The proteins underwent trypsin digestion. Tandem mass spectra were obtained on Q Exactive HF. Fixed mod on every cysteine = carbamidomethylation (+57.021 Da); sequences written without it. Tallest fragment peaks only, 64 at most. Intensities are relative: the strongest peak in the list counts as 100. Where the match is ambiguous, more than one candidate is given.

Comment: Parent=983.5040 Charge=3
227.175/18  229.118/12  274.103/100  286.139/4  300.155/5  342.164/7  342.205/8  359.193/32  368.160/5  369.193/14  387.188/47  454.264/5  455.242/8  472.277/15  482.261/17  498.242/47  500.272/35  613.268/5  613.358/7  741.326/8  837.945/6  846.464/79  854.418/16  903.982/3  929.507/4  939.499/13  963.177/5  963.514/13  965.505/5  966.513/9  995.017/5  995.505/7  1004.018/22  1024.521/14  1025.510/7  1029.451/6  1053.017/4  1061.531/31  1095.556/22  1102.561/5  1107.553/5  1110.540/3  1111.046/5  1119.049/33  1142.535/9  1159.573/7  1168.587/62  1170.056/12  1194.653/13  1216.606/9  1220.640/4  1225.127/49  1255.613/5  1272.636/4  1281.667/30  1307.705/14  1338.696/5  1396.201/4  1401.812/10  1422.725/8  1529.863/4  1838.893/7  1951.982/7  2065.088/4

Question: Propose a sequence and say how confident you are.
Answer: SADILIVDDEADIRDLVAGILQDEGHR (confidence 99%)

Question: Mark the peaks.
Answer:
227.18 internal-IL
229.12 internal-DI
274.10 b3
300.16 internal-ADI
342.21 internal-DIL
359.19 a4
369.19 y3
387.19 b4
472.28 a5
482.26 b5-H2O
498.24 y4
500.27 b5
613.27 y5
613.36 b6
741.33 y6
837.95 y15-NH3++
846.46 y15++
854.42 y7
903.98 y16++
939.50 y17++
995.02 y18-H2O++
995.51 y18-NH3++
1004.02 y18++
1024.52 y9
1053.02 y19-NH3++
1061.53 y19++
1095.56 y10
1110.54 y20-NH3++
1111.05 y20-NH3++ 13C
1119.05 y20++
1159.57 y21-H2O++
1168.59 y21++
1216.61 y22-NH3++
1225.13 y22++
1272.64 y23-H2O++
1281.67 y23++
1307.71 y12
1422.73 y13

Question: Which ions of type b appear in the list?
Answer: b3, b4, b5 and b6.

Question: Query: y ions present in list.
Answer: y3, y4, y5, y6, y7, y9, y10, y12, y13, y15, y16, y17, y18, y19, y20, y21, y22 and y23.

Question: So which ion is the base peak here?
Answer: The ion b3 accounts for m/z 274.103: the first 3 residues (SAD), charge 1+.

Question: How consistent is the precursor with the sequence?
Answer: By calculation the m/z is 983.5035, which means an error of +0.5 ppm.